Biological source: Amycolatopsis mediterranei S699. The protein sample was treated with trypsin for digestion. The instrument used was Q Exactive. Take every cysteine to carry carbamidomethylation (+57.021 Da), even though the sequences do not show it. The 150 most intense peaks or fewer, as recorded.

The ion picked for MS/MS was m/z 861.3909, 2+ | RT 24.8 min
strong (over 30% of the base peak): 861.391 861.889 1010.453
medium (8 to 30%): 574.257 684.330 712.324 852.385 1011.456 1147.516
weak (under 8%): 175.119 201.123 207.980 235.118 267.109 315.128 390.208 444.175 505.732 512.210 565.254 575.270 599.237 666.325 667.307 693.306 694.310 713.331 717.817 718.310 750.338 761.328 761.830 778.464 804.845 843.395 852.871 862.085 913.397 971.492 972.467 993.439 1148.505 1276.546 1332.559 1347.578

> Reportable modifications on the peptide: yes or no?
Modifications to report: none.

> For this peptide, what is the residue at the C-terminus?
The residue is arginine (R).

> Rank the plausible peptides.
LSSSAEHPYGSSEAGSR (99%)

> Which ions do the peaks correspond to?
175.119 y1, 390.208 y4, 693.306 y7, 750.338 y8, 913.397 y9, 1010.453 y10, 505.732 y10^2, 1147.516 y11, 574.257 y11^2, 1276.546 y12, 1347.578 y13, 717.817 y14^2, 761.328 y15^2, 804.845 y16^2, 201.123 b2, 575.270 b6, 712.324 b7, 1332.559 b13, 993.439 y10-17, 565.254 y11-18^2, 694.310 b7-18, 684.330 a7, 852.385 precursor-18^2, 852.871 precursor-17^2, 861.391 precursor^2, 235.118 int(HP), 267.109 int(EH), 713.331 b7 13C, 761.830 y15^2 13C, 861.889 precursor^2 13C, 1011.456 y10 13C